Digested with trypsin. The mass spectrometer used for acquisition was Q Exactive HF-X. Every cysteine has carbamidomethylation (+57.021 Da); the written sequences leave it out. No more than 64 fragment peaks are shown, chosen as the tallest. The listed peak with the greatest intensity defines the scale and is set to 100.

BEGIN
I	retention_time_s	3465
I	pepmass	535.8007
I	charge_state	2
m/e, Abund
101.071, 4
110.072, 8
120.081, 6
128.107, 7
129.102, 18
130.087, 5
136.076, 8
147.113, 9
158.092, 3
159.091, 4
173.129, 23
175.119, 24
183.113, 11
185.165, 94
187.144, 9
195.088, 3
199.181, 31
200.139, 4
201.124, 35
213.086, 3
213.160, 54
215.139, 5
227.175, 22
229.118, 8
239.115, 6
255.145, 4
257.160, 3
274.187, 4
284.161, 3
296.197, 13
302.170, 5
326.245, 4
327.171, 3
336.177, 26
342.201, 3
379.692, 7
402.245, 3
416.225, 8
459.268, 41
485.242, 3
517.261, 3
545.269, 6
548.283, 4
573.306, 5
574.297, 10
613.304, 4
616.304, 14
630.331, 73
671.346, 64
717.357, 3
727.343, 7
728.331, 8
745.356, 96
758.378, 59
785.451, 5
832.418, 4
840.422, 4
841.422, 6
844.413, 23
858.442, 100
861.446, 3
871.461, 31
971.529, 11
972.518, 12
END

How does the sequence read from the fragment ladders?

Neutral precursor mass: 1069.587 Da, from m/z 535.8007 at charge 2+.

y-ion series, C-terminus onward, starting at 19.018 (water plus a proton):
y1 175.119: +156.101 = R
y(n) 416.225: +241.106 = an unresolved gap
y(n) 545.269: +129.044 = E
y(n) 616.304: +71.035 = A
y(n) 745.356: +129.052 = E
y(n) 844.413: +99.057 = V
The gap from the last y ion to the whole peptide (MH+) is 226.18, which corresponds to perhaps L/I + L/I

b fragments, read from the N-terminus, starting with one proton (1.007):
b2 227.175: +226.168 = perhaps L/I + L/I
b3 326.245: +99.070 = V

From these steps alone: (226.168 Da)VEAE(241.106 Da)R.

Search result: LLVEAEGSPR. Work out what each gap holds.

Gap 226.168 -> LL (226.168)
Gap 241.106 -> GSP (241.106)
The peptide's calculated mass is 1069.577 Da.

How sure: 90%
Peak identities: 175.119 [y_1], 416.225 [y_4], 545.269 [y_5], 616.304 [y_6], 745.356 [y_7], 844.413 [y_8], 227.175 [b_2], 326.245 [b_3], 158.092 [y_1-NH3], 255.145 [y_2-NH3], 727.343 [y_7-H2O], 199.181 [a_2], 342.201 [int(LVE)]
Further peaks fit a co-eluting peptide: VTISPDGGVAR [z=2] - 201.124 [b_2], 402.245 [y_4], 459.268 [y_5], 574.297 [y_6], 671.346 [y_7], 758.378 [y_8], 871.461 [y_9], 972.518 [y_10]